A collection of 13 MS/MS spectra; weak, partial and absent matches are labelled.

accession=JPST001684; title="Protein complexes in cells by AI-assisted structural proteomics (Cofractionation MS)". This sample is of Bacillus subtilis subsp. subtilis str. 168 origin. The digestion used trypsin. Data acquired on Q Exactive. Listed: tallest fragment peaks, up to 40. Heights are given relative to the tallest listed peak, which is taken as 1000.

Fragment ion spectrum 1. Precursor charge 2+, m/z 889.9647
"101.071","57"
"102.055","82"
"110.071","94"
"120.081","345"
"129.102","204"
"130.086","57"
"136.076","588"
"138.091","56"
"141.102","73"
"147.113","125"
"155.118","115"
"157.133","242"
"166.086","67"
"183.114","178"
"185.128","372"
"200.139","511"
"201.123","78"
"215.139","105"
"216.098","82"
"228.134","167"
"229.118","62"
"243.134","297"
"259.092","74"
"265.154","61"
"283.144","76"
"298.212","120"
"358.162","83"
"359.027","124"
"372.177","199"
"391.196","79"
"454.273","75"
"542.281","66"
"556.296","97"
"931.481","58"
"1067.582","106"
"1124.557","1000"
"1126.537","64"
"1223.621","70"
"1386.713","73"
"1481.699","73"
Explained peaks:
ion	m/z
y1 +F	166.086
y2 +V	265.154
y10	1124.557
y11 +V	1223.621
y13 +EE	1481.699
b2 +AL	185.128
b3 +L	298.212
b5 +EE	556.296
b13	1386.713
a2	157.133
internal EEV	358.162
internal LEE	372.177
imm. Q	101.071
imm. E	102.055
imm. F	120.081
Top hit: ALLEEVPGVVEVEQVF with a sodium ion in place of a proton (+21.982 Da) (unlocalised), 40%

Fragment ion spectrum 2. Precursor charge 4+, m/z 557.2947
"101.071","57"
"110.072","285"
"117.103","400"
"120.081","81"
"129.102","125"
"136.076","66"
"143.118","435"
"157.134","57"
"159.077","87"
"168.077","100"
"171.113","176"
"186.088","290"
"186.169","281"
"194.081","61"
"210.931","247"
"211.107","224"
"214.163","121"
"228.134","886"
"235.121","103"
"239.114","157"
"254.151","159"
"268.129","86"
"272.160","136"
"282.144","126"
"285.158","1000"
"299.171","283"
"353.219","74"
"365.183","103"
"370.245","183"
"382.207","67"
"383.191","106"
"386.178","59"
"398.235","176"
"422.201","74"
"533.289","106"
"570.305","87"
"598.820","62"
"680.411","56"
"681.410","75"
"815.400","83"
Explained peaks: -
Top hit: no peptide assigned

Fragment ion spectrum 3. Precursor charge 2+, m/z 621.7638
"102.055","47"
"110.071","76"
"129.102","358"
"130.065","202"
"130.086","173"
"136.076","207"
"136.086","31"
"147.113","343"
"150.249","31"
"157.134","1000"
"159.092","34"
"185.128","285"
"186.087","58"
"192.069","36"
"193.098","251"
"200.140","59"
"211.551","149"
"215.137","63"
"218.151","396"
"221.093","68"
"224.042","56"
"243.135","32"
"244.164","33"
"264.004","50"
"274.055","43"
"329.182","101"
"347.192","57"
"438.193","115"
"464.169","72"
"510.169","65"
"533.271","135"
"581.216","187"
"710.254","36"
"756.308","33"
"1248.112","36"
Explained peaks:
ion	m/z
y1 +K	147.113
y2 +A	218.151
y3 +E	347.192
y4 +W	533.271
b2 +AL	185.128
b5 +E[Cation:Al]GD	510.169
b6 +A	581.216
b7 +E	710.254
y1-H2O	129.102
y1-NH3	130.086
y2-H2O	200.140
y3-H2O	329.182
a2	157.134
imm. E	102.055
imm. W	159.092
Top hit: ALEGDAEWEAK and an aluminium ion in place of three protons (+23.958 Da), position not fixed by the fragments, 90%

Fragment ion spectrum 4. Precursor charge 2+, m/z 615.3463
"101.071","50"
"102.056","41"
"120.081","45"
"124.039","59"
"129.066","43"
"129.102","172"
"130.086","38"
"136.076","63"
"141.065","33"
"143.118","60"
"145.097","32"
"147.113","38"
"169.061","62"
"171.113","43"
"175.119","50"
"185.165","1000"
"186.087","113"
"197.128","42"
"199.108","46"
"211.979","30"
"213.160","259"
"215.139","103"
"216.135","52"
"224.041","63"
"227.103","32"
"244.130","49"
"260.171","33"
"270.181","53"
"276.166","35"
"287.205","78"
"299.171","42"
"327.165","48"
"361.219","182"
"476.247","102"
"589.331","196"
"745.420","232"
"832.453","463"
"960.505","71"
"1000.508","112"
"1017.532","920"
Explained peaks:
ion	m/z
y2 +AR[Methyl]	260.171
y3 +T	361.219
y4 +D	476.247
y5 +L	589.331
y7 +GV	745.420
y8 +S	832.453
y9 +Q	960.505
y10 +G	1017.532
b2 +VI	213.160
b3 +G	270.181
y10-NH3	1000.508
a2	185.165
internal IG-CO	143.118
internal IG	171.113
internal GQ	186.087
internal SGV	244.130
internal IGQ	299.171
imm. Q	101.071
Top hit: VIGQSGVLDTAR[Methyl], 50% / VIGQSGVLD[Methyl]TAR, 10%

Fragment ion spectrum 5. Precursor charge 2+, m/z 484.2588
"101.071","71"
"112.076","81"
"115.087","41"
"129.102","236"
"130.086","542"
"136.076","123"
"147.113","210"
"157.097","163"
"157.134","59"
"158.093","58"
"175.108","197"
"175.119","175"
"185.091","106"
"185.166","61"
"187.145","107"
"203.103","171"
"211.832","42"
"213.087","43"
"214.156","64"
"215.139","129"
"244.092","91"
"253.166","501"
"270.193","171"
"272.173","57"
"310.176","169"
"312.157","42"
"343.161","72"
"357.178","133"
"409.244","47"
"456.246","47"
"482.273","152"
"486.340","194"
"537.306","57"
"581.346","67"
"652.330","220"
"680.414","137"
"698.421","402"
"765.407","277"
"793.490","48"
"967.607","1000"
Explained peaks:
ion	m/z
y1 +K	147.113
y2 +Y	310.176
y3 +V	409.244
y4 +Q	537.306
y5 +N[Deamidated]	652.330
y6 +I	765.407
b2 +TT	203.103
y1-H2O	129.102
y1-NH3	130.086
b2-H2O	185.091
a2	175.108
internal N[Deamidated]QV	343.161
internal IN[Deamidated]Q	357.178
internal IN[Deamidated]QV	456.246
imm. Q	101.071
imm. Y	136.076
Top hit: TTIN[Deamidated]QVYK, 95%
Calculated mass: 966.5022 Da; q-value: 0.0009

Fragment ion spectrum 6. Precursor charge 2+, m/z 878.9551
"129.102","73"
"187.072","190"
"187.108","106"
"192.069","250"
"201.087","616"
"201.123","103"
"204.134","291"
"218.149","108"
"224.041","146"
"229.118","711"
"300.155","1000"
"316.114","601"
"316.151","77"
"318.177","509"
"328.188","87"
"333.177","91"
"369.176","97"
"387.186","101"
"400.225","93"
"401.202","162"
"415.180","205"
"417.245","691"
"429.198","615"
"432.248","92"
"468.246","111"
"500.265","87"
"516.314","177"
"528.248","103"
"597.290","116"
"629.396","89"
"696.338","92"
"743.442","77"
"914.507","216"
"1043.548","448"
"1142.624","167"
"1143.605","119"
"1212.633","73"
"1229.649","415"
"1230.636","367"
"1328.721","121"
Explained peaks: -
Top hit: no confident match

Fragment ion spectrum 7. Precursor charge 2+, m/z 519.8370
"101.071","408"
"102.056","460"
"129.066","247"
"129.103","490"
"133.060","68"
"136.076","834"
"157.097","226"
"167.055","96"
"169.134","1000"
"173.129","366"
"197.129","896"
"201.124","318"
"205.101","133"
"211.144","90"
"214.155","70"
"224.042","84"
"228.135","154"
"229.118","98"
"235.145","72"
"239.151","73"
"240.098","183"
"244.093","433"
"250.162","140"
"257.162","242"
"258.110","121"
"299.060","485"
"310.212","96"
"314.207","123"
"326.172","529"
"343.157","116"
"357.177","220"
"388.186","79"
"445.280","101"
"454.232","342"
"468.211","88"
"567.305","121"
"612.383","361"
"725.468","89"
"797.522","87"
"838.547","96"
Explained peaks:
ion	m/z
y5	612.383
y6 +L	725.468
y7 +I	838.547
b2 +TV	201.124
b3 +I	314.207
a2	173.129
Top hit: TVILPIVNR[Methyl], 35%

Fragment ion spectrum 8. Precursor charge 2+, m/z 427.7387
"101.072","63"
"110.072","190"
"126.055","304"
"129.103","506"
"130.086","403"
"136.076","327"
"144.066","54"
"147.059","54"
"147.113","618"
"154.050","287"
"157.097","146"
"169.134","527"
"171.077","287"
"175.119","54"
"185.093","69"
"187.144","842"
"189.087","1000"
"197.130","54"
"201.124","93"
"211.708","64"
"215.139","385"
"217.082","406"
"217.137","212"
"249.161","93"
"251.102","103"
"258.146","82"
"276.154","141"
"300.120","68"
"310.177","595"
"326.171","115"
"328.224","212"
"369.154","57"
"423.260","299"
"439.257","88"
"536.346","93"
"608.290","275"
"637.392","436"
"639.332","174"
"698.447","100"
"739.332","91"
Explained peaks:
ion	m/z
y1 +K	147.113
y2 +E	276.154
y5 +SYI	639.332
b2 +TL	215.139
y1-H2O	129.103
y1-NH3	130.086
y2-H2O	258.146
b2-H2O	197.130
a2	187.144
imm. Y	136.076
Top hit: TLSYIEK via the M+1 peak, 75% / LTSLYEK via the M+1 peak, 10%

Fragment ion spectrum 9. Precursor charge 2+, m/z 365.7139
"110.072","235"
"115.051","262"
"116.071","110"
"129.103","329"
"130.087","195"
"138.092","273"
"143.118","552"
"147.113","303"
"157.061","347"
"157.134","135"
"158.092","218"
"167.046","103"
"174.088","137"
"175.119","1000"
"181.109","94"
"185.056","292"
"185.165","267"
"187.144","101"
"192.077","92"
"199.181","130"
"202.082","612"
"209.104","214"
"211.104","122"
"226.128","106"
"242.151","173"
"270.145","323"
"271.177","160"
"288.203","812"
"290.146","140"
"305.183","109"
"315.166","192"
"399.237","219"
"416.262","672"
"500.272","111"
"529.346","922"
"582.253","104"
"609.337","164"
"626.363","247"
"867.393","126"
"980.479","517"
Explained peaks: -
Top hit: no confident match

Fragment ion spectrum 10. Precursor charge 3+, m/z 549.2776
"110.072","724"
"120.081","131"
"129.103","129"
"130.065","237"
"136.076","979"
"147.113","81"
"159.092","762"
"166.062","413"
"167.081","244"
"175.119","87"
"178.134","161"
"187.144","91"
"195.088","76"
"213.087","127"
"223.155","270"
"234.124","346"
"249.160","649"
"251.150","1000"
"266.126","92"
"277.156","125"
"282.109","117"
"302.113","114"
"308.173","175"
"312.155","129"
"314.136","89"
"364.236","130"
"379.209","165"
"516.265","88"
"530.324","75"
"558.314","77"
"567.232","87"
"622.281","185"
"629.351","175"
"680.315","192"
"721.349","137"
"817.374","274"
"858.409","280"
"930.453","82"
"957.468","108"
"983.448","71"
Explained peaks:
ion	m/z
y1 +R	175.119
y5	622.281
y6 +V	721.349
y7 +H	858.409
b2 +YI	277.156
a2	249.160
internal PDV	312.155
internal TPD	314.136
imm. H	110.072
imm. Y	136.076
Top hit: YITPDVVHVMMQGR, 90%
Calculated mass: 1644.8116 Da; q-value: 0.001; Cleavage: one end was not made by the enzyme

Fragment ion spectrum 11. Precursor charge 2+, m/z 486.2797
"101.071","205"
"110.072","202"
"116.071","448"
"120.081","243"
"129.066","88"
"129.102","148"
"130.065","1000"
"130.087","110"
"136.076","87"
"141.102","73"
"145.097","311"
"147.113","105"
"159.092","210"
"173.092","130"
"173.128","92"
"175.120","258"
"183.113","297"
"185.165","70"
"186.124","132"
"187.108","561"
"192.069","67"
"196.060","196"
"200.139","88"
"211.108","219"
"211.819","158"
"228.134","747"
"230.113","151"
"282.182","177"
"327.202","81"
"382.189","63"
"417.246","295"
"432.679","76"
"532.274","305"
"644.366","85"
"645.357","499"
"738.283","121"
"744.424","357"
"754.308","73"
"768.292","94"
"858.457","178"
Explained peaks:
ion	m/z
y1 +R	175.120
y3 +LQ[Deamidated]	417.246
y4 +D	532.274
y5 +L	645.357
y6 +V	744.424
b2 +LN	228.134
b3 +V	327.202
b2-NH3	211.108
a2	200.139
Top hit: LNVLDLQ[Deamidated]R, 98%
Calculated mass: 970.5447 Da; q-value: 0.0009

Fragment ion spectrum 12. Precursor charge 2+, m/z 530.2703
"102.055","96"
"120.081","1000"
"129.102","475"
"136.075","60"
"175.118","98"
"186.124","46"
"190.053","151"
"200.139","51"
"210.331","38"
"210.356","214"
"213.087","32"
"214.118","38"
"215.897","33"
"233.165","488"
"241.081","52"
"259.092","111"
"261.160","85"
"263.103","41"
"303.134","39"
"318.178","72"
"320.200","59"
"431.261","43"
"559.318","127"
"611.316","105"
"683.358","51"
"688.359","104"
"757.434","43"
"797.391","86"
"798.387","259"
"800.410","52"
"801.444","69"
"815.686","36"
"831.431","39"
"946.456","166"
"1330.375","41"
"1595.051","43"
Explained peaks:
ion	m/z
y1 +R	175.118
y2 +E[Methyl]	318.178
y3 +I	431.261
y4 +Q	559.318
y5 +E	688.359
y6 +L	801.444
b2 +EE	259.092
b2-H2O	241.081
a1	102.055
Top hit: EELEQIE[Methyl]R, 90%
Calculated mass: 1058.5244 Da; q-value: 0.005

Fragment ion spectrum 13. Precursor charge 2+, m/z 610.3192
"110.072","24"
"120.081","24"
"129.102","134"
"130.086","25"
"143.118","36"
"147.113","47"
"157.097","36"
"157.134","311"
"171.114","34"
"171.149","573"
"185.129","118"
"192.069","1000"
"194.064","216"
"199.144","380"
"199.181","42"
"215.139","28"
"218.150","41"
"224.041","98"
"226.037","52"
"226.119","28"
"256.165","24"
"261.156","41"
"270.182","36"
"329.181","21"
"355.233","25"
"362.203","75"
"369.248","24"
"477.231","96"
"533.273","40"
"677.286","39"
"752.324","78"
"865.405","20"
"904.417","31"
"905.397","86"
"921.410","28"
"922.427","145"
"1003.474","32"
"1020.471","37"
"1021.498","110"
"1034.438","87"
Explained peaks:
ion	m/z
y1 +K	147.113
y2 +N	261.156
y3 +T	362.203
y4 +D	477.231
y6 +GW[Dioxidation]	752.324
y7 +L	865.405
y8 +G	922.427
y9 +V	1021.498
b2 +VV	199.144
b4 +VG	355.233
y1-H2O	129.102
y1-NH3	130.086
y5-H2O	677.286
y8-H2O	904.417
y8-NH3	905.397
a2	171.149
internal GL-CO	143.118
internal VG	157.097
internal GL	171.114
internal VVG	256.165
internal VGL	270.182
internal VVGL	369.248
Top hit: VVVGLGW[Dioxidation]DTNK, 90%
Calculated mass: 1218.6245 Da; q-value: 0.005